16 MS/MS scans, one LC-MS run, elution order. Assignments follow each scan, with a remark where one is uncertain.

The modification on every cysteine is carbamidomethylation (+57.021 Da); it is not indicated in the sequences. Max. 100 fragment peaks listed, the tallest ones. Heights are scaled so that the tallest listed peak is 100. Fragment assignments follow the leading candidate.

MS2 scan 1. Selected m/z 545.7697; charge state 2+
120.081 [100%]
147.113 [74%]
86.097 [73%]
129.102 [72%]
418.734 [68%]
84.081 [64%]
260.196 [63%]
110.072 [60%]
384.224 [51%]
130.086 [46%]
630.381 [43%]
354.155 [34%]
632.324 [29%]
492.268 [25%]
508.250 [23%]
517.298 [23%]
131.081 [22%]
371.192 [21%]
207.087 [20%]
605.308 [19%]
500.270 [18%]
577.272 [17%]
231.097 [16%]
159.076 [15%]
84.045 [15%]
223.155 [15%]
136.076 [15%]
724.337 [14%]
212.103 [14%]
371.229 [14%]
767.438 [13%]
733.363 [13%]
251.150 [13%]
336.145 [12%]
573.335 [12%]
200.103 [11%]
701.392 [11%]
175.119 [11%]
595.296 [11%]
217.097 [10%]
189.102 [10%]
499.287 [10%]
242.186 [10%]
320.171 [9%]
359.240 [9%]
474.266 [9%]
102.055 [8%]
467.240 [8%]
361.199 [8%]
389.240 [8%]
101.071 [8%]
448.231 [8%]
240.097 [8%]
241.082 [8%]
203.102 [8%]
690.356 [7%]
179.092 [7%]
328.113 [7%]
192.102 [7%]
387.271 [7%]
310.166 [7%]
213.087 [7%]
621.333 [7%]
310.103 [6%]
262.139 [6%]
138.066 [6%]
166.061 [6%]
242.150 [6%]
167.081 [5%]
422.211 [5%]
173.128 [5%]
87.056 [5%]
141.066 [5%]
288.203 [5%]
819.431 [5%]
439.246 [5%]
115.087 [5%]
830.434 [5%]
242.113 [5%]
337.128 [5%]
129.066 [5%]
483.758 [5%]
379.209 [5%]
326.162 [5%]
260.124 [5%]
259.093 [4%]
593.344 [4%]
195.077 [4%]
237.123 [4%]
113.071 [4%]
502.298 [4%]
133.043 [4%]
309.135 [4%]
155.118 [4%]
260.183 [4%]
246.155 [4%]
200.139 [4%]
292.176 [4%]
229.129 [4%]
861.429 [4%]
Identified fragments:
y1 +R 175.119
y2 +A 246.155
y3 +L 359.240
y4 +D 474.266
y5 +M 605.308
y6 +Q 733.363
y7 +Q 861.429
b2 +GT 159.076
y2-17 229.129
y7-18^2+ 422.211
y9-18^2+ 508.250
b2-18 141.066
b3-18 212.103
a2 131.081
immonium Q-17 84.045
immonium L/I 86.097
immonium Q 101.071
Candidate: GTAQQMDLAR
Match confidence: 90%
PTMs: none | Bonds covered: 8 of 9 | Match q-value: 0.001

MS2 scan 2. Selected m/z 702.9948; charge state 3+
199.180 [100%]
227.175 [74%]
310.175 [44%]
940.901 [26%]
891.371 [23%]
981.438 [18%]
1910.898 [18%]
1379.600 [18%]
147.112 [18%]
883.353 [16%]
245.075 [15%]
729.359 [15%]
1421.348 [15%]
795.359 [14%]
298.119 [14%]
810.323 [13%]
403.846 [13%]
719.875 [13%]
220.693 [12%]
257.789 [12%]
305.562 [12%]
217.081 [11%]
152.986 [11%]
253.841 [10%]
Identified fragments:
y1 +K 147.112
y2 +Y 310.175
y6 795.359
y7 +W 981.438
y11 1379.600
y15^2+ 891.371
y16^2+ +V 940.901
b2 +II 227.175
a2 199.180
internal ES 217.081
internal DE 245.075
Candidate: IIVSADESSSHWQQNDYK
Match confidence: 90%
PTMs: none | Bonds covered: 7 of 17 | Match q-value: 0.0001

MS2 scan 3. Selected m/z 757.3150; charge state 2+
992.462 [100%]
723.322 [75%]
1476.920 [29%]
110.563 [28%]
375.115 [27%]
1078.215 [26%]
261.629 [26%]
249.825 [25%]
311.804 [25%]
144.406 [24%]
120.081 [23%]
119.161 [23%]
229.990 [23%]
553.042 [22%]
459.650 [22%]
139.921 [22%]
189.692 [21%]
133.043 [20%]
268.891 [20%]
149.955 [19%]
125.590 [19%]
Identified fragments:
y6 723.322
y9 +PTA 992.462
b3-18 375.115
immonium F 120.081
immonium C(cam) 133.043
Candidate: MTCEPTAPFSCGR
Match confidence: 60%
Runners-up: anything else (prob. 40%)

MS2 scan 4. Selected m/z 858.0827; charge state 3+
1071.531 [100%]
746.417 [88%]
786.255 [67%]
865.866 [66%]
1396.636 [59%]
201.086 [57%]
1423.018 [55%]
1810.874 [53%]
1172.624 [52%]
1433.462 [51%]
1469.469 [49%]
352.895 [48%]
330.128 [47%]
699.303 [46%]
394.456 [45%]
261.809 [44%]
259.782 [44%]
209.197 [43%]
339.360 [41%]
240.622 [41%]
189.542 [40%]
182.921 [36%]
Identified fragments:
y7 746.417
y22^2+ 1071.531
b2 +AE 201.086
b3 +E 330.128
Candidate: AEETPGSTGAGDRNEASPVPGQGLFK
Match confidence: 60%
Runners-up: anything else (prob. 40%)

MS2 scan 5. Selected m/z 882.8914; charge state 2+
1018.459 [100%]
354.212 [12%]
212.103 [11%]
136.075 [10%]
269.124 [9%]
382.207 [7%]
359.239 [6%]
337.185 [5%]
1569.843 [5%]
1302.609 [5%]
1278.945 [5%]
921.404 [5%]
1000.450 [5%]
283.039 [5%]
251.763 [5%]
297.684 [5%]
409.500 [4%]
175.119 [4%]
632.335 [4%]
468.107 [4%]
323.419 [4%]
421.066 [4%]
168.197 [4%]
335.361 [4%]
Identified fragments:
y1 +R 175.119
y3 +AL 359.239
y6 +GTD 632.335
y8 +EC 921.404
y9 +P 1018.459
y12 +NGI 1302.609
y9-18 1000.450
internal PN 212.103
internal PNG 269.124
internal PNGI 382.207
immonium Y 136.075
Candidate: SDYPNGIPECGTDALR
Match confidence: 90%
PTMs: only the fixed ones | Bonds covered: 6 of 15 | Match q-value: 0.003

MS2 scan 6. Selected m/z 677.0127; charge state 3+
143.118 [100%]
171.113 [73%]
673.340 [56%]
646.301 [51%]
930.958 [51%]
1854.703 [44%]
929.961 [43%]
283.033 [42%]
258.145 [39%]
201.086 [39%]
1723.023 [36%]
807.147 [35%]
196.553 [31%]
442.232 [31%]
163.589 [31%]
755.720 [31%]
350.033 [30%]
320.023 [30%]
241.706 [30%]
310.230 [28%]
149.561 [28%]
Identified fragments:
y6 646.301
y12^2+ 673.340
y17^2+ 929.961
b2 +AV 171.113
y2-18 258.145
a2 143.118
internal AE 201.086
Candidate: AVAEELAPERGFLPDASEK
Match confidence: 60%
Runners-up: anything else (prob. 40%)

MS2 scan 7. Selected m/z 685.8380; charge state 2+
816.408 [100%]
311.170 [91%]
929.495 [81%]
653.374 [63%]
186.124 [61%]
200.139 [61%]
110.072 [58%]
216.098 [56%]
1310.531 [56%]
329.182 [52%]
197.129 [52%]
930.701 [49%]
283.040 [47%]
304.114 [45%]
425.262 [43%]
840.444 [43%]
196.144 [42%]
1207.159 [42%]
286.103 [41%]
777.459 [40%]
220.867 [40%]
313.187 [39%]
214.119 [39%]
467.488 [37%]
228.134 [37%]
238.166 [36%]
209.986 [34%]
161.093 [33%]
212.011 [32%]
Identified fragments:
y3 +IHR 425.262
y5 +DL 653.374
b3 +TSD 304.114
b3-18 286.103
a2 161.093
immonium H 110.072
Candidate: TSDLDWDLIHR
Match confidence: 90%
PTMs: none | Bonds covered: 3 of 10 | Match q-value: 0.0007

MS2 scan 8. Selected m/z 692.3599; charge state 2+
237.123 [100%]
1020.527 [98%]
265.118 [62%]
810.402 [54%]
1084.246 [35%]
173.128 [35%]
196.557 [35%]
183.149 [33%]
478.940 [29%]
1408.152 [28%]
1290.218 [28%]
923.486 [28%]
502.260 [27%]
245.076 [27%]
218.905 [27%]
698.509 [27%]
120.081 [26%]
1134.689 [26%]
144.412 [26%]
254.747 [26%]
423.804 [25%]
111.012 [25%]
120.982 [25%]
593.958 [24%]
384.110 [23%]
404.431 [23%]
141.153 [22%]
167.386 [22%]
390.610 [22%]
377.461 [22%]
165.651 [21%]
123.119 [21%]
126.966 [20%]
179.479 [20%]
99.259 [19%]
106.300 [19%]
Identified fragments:
y6 810.402
y7 +L 923.486
y8 +P 1020.527
b2 +TY 265.118
y8-17^2+ 502.260
a2 237.123
Candidate: TYVPLTEEIYR
Match confidence: 90%
PTMs: none | Bonds covered: 4 of 10 | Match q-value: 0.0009

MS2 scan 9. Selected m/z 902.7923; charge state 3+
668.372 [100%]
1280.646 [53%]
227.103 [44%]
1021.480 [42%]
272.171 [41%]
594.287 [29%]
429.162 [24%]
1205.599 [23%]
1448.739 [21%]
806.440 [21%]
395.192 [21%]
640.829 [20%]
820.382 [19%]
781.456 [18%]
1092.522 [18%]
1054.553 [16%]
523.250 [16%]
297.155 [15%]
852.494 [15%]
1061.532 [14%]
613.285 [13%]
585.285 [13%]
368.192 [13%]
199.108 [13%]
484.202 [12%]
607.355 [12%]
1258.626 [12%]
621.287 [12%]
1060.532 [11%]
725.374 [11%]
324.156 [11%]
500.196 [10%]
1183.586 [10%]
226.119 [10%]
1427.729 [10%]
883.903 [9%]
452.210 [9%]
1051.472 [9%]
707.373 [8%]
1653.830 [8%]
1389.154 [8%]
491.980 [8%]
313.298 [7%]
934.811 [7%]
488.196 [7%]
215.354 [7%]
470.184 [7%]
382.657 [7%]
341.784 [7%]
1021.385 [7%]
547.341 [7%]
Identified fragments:
y2 +PR 272.171
y6 668.372
y7 +L 781.456
y8 +A 852.494
y10 +SD 1054.553
y11 +E 1183.586
y12 +P 1280.646
y12^2+ 640.829
y14 +PA 1448.739
b8 806.440
b12 1258.626
internal PQA 297.155
internal PEP 324.156
internal PQAA 368.192
internal APEP 395.192
internal PESD 429.162
internal PEPQ 452.210
internal PESDA 500.196
internal PEPQA 523.250
internal PEPQAA 594.287
internal PESDAL 613.285
internal PEPEPA 621.287
Candidate: IVPEPQAAPEPEPAPESDALPVAEPR
Match confidence: 90%
PTMs: none | Bonds covered: 9 of 25 | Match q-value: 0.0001
Probably mixed in: EVSDGIIAPGYDEEALK, charge 2, m/z 903.44; its peaks: b5 488.196, y9 1021.480, y10 1092.522, y11 1205.599

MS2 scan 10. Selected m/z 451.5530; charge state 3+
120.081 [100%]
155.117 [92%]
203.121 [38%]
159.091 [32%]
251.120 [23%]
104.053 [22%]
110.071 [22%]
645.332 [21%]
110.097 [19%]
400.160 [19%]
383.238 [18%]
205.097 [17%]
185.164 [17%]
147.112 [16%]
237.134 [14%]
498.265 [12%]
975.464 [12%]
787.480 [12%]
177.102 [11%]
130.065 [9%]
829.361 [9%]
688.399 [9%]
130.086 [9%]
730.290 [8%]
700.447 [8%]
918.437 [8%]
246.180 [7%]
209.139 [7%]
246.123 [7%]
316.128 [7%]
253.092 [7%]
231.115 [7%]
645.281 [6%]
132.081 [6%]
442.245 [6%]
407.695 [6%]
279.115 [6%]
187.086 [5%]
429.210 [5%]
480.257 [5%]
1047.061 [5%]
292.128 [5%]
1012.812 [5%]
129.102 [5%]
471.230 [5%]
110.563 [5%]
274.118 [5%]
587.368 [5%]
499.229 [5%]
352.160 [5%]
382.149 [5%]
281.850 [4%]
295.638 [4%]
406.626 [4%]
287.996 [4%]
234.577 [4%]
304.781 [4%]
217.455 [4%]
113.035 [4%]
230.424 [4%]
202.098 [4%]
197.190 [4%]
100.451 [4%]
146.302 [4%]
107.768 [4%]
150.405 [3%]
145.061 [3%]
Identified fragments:
y1 +K 147.112
y2 +V 246.180
y3 +H 383.238
y4 +D 498.265
y5 +F 645.332
y7 +SW 918.437
y8 +G 975.464
b2 +VM 231.115
y1-18 129.102
y1-17 130.086
y4-18 480.257
y6-17^2+ 407.695
a2 203.121
internal GS 145.061
internal FG-28 177.102
internal FG 205.097
internal HV-28 209.139
internal HV 237.134
internal SW-28 246.123
internal MF-28 251.120
internal DH 253.092
internal SW 274.118
internal MF 279.115
internal FGS 292.128
internal DHV 352.160
internal FDH 400.160
internal FDHV 499.229
immonium M 104.053
immonium H 110.071
immonium F 120.081
immonium W 159.091
Candidate: VMFGSWFDHVK
Match confidence: 99%
PTMs: none | Bonds covered: 8 of 10 | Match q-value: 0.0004

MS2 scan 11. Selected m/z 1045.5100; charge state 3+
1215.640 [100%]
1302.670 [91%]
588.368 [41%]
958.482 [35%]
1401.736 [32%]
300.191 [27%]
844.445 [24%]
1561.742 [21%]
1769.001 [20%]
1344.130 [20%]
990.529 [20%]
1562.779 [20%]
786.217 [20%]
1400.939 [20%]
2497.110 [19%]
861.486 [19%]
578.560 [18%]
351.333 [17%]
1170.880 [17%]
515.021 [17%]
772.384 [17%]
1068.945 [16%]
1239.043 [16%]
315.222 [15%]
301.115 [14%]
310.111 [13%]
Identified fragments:
y6 588.368
y8 +CL 861.486
y9 +E 990.529
y11 +PQ 1215.640
y12 +S 1302.670
y13 +V 1401.736
b3 +SVL 300.191
b8 844.445
b9 +N 958.482
y14-18^2+ 772.384
internal NEG 301.115
Candidate: SVLASKEENPANEGFCVSPQECLGTGLLK
Match confidence: 90%
PTMs: only the fixed ones | Bonds covered: 9 of 28 | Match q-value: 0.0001

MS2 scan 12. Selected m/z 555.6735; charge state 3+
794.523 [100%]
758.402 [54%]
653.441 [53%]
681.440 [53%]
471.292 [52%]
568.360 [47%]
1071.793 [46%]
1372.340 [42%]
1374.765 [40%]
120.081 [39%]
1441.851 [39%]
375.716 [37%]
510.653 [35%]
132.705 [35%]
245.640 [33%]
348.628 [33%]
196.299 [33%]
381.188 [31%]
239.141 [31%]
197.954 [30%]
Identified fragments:
y4 471.292
y7 +TDA 758.402
b5 568.360
b6 +L 681.440
b7 +L 794.523
a6 653.441
Candidate: LRLQGLLLTDAPNKL
Match confidence: 90%
PTMs: none | Bonds covered: 5 of 14 | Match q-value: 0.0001

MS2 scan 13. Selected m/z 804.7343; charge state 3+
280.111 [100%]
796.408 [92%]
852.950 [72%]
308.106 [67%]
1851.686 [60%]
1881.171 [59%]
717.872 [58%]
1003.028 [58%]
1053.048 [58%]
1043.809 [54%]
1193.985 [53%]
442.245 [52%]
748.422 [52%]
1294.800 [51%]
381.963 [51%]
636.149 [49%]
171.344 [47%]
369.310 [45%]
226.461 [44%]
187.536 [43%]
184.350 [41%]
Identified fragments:
y14^2+ 796.408
y15^2+ +L 852.950
y19^2+ 1053.048
b2 +CF 308.106
a2 280.111
Candidate: CFTDALLSAPLTDSSPYELRR
Match confidence: 60%
Runners-up: anything else (prob. 40%)

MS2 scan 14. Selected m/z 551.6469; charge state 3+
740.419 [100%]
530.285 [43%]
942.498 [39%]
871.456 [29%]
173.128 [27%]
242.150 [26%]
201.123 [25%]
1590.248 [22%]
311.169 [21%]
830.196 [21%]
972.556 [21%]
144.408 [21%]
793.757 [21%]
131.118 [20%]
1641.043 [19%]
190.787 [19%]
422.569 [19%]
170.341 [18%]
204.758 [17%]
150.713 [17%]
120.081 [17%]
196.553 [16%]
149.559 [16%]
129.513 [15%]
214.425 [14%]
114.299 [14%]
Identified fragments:
y4 530.285
y6 +PL 740.419
y7 +M 871.456
y8 +A 942.498
b2 +LQ 242.150
b3-18 311.169
internal SI-28 173.128
internal SI 201.123
immonium F 120.081
Candidate: LQSIIGVAMPLFHAR
Match confidence: 90%
PTMs: none | Bonds covered: 5 of 14 | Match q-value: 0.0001

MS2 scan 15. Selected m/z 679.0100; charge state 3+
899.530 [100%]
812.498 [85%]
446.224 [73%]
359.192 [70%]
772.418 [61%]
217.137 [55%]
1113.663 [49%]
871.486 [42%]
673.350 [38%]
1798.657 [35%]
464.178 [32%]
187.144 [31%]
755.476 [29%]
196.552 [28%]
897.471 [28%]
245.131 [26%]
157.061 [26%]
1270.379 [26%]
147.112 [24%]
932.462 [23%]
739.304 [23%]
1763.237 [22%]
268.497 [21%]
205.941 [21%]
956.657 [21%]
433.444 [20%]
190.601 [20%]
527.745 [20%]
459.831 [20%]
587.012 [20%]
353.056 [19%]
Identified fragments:
y1 +K 147.112
y3 +PD 359.192
y4 +S 446.224
y6 +NL 673.350
y7 +V 772.418
y8 +V 871.486
b4 464.178
Candidate: NSFDIIISNCVVNLSPDK
Match confidence: 90%
PTMs: only the fixed ones | Bonds covered: 7 of 17 | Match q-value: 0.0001
Probably mixed in: MLTLSGPLSIIGR, charge 2, m/z 679.40; its peaks: b2 245.131, y7 755.476, y8 812.498, y9 899.530, y11 1113.663

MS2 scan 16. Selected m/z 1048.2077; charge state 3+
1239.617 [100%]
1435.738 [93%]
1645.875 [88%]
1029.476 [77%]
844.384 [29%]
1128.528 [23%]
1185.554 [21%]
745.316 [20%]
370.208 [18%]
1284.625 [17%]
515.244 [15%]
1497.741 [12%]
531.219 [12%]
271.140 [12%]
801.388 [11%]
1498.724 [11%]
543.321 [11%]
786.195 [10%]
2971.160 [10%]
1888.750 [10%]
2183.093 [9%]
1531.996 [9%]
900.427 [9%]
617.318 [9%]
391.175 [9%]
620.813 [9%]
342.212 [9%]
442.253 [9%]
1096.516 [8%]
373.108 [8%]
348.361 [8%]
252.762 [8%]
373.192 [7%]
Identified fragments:
y7 801.388
y11 1239.617
y13 +PV 1435.738
y15 +PI 1645.875
b4 531.219
b6 +VD 745.316
b7 +V 844.384
b10 +GQV 1128.528
b11 +G 1185.554
b12 +V 1284.625
b14 +NV 1497.741
internal GVN 271.140
internal VGVN 370.208
Candidate: YTHEVDVGQVGVNVPIPVPLPMFSFTGSR
Match confidence: 90%
PTMs: none | Bonds covered: 10 of 28 | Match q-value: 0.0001

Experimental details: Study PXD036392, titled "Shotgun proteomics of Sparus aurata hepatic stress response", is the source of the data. The biological source of the sample is Sparus aurata. Liver proteins extracted in urea/thiourea/CHAPS, cleaned up, SP3 digestion with Trypsin/LysC; 500 ng peptides on nanoLC (50 cm C18 EASY-Spray) coupled to Q Exactive, positive-mode DDA top-10 HCD, label-free. Sample conditions: material: liver; trial: net handling; time: 45 days. The sample was digested using trypsin. These spectra were measured on Q Exactive.